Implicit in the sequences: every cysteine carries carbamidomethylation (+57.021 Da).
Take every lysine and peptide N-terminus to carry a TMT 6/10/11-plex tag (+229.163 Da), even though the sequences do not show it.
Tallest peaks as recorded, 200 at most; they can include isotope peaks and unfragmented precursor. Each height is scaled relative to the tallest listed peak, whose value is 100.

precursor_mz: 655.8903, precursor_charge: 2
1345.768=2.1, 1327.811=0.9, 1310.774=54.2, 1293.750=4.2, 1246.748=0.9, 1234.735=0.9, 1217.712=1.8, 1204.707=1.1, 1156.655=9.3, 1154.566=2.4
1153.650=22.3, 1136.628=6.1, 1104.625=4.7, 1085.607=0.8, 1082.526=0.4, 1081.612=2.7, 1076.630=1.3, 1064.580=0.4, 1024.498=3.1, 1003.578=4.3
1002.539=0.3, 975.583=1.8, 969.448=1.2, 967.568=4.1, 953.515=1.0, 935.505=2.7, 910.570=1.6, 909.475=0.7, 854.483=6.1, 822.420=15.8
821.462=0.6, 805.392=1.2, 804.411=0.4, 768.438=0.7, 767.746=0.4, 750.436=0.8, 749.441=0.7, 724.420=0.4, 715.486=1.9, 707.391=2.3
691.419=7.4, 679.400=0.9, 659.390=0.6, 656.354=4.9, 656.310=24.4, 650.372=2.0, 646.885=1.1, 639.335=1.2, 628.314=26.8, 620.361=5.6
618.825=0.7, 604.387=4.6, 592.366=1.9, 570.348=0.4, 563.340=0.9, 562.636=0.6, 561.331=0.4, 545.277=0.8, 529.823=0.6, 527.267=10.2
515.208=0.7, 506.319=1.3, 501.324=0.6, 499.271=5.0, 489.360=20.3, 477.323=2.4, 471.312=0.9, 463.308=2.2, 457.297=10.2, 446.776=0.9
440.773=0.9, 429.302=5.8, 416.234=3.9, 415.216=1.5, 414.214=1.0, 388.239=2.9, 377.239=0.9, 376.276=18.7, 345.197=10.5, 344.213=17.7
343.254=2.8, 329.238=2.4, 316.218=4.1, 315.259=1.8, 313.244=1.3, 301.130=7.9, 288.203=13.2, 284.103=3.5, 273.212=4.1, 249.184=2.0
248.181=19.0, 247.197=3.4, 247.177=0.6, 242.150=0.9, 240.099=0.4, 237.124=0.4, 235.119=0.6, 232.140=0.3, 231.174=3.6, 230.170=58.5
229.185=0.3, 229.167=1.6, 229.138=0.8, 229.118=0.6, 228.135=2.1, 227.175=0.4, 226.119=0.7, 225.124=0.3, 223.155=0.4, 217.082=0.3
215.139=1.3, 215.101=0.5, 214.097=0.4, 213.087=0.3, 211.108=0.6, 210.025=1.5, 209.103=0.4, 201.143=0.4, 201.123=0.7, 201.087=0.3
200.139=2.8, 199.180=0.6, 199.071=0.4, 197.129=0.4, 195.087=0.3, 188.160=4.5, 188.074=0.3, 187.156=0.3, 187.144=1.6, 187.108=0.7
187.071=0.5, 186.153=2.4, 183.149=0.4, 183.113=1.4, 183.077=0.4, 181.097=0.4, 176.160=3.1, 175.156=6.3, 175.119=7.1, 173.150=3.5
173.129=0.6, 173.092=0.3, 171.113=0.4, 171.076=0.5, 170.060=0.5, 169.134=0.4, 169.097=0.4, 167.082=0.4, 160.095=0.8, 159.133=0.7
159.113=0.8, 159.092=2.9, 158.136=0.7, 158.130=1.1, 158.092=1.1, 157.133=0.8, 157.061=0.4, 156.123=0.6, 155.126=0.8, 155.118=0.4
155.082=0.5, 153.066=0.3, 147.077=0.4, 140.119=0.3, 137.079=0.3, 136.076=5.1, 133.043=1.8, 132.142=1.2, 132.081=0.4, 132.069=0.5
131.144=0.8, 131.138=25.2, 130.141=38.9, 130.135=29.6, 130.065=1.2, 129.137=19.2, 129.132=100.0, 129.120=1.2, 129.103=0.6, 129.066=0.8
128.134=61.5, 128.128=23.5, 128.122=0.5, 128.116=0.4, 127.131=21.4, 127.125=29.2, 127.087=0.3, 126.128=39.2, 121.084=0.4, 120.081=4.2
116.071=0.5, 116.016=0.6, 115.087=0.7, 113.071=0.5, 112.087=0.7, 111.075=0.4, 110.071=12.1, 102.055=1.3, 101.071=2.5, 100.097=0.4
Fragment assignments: 376.276 (y1); 489.360 (y2); 604.387 (y3); 691.419 (y4); 854.483 (y5); 967.568 (y6); 344.213 (b1); 457.297 (b2); 620.361 (b3); 707.391 (b4); 822.420 (b5); 935.505 (b6); 804.411 (b5-H2O); 805.392 (b5-NH3); 316.218 (a1); 429.302 (a2); 592.366 (a3); 679.400 (a4); 646.885 (p-H2O++); 1310.774 (p); 136.076 (imm Y); 230.170 (cleaved tag); 126.128 (reporter ion); 127.125 (reporter ion); 127.131 (reporter ion); 128.122 (reporter ion); 128.128 (reporter ion); 128.134 (reporter ion); 129.132 (reporter ion); 129.137 (reporter ion); 130.135 (reporter ion); 130.141 (reporter ion); 131.138 (reporter ion); 131.144 (reporter ion); 137.079 (imm Y isotope); 231.174 (cleaved tag isotope)
Suggested sequence: NLYSDLK
Reliability: confident
Competing matches: -
Monoisotopic mass: 1309.7647 Da | Bonds covered: 6 of 6 | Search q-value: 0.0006 | Taxon: Homo sapiens | Neutral mass: 1309.766 Da

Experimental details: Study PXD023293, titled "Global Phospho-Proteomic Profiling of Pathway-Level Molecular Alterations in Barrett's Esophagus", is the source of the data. The sample was sourced from Homo sapiens. Pilot study mapping proteome and phosphoproteome changes in Barrett's esophagus lesions versus paired adjacent normal squamous tissue and biopsies from non-Barrett's patients. Two cohorts of ten biopsies each (discovery, deeply fractionated; validation, shallow) were TMT-multiplexed, with phosphopeptide enrichment. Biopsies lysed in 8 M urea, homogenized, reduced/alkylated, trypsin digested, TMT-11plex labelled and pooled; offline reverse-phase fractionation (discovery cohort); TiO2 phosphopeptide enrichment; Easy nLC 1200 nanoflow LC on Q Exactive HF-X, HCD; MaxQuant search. Sample details: material: esophageal biopsy; multiplexed: Barrett's esophagus, paired adjacent normal and non-Barrett's control biopsies. Enzyme used for proteolysis: trypsin. The data come from Q Exactive HF-X. Peaks come from MaxQuant's processed lists, in which most multiply charged fragments are given as 1+.